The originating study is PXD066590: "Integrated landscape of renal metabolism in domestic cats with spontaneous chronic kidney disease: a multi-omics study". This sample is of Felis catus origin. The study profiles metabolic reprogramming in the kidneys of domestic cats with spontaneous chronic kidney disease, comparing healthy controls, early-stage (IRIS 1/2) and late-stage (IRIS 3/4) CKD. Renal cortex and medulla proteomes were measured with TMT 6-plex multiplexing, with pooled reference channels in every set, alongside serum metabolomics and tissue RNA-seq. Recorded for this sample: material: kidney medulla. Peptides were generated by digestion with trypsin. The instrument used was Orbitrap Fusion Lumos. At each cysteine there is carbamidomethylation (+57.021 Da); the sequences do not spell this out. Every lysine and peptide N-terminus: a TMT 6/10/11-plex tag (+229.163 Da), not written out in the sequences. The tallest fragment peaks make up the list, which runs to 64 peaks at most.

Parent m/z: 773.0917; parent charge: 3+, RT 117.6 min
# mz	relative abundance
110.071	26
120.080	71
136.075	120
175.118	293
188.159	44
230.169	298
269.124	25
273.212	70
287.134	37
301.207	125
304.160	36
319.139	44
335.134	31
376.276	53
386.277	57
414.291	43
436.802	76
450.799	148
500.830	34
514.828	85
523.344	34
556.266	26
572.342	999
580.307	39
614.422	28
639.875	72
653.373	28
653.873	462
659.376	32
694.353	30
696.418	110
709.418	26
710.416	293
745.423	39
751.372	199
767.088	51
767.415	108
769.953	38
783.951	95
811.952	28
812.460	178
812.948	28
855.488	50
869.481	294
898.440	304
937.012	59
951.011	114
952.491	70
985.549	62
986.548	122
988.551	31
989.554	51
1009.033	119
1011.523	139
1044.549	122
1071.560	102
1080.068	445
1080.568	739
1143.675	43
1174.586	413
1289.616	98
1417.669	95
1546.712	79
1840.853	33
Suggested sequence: ALKEQDYIFGNYIER
Certainty: 0.99
Modified residues: only the fixed ones | Elemental formula: C101[13C]8H167N23[15N]2O30 | Monoisotopic mass: 2316.2520 Da | Mass error: +0.6 ppm | Explained intensity: 69% | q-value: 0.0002 | Protein: Inter-alpha-trypsin inhibitor heavy chain H3 (ITIH3, A0ABI8ADJ3) | Order not shown by the fragments: none
Peak assignments:
mz,ion
175.118,y1
304.160,y2
580.307,y4
694.353,y5
751.372,y6
898.440,y7
1011.523,y8
1174.586,y9
1289.616,y10
1417.669,y11
1546.712,y12
952.491,y13^2+
1009.033,y14^2+
301.207,b1
414.291,b2
386.277,b3^2+
450.799,b4^2+
514.828,b5^2+
1143.675,b6
572.342,b6^2+
653.873,b7^2+
710.416,b8^2+
783.951,b9^2+
812.460,b10^2+
869.481,b11^2+
951.011,b12^2+
287.134,y2-NH3
273.212,a1
767.088,prec-H2O^3+
767.415,prec-NH3^3+
319.139,FGN internal
335.134,GNY internal
120.080,imm F
136.075,imm Y
230.169,intact tag